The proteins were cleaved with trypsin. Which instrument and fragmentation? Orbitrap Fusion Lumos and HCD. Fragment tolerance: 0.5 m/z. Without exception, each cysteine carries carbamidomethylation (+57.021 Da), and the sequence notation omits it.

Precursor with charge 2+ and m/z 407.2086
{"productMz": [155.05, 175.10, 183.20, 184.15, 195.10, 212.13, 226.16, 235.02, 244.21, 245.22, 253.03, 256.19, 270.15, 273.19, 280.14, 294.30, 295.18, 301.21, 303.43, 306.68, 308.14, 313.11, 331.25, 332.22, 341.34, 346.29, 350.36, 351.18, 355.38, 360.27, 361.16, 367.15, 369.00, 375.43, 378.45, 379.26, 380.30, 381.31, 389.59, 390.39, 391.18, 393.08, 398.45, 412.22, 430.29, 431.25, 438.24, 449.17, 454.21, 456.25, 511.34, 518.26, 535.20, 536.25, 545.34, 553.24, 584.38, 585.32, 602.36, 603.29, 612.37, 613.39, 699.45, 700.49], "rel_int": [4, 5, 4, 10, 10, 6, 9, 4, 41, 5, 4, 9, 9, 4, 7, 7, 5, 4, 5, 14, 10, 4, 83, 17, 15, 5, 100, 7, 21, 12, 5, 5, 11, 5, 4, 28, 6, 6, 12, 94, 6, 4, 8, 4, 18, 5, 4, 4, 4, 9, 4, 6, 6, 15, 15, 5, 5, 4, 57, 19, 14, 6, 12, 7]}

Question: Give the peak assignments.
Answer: 184.15 is a2, 195.10 is b2-NH3, 212.13 is b2, 226.16 is y2-H2O, 244.21 is y2, 331.25 is y3, 350.36 is y7++, 367.15 is b4-NH3, 398.45 is p-H2O++, 412.22 is y4-H2O, 430.29 is y4, 431.25 is y4 isotope, 545.34 is y5, 553.24 is b6-NH3, 584.38 is y6-H2O, 602.36 is y6, 603.29 is y6 isotope, 699.45 is y7, 700.49 is y7 isotope

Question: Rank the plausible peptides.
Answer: NPGDVSPK - 99%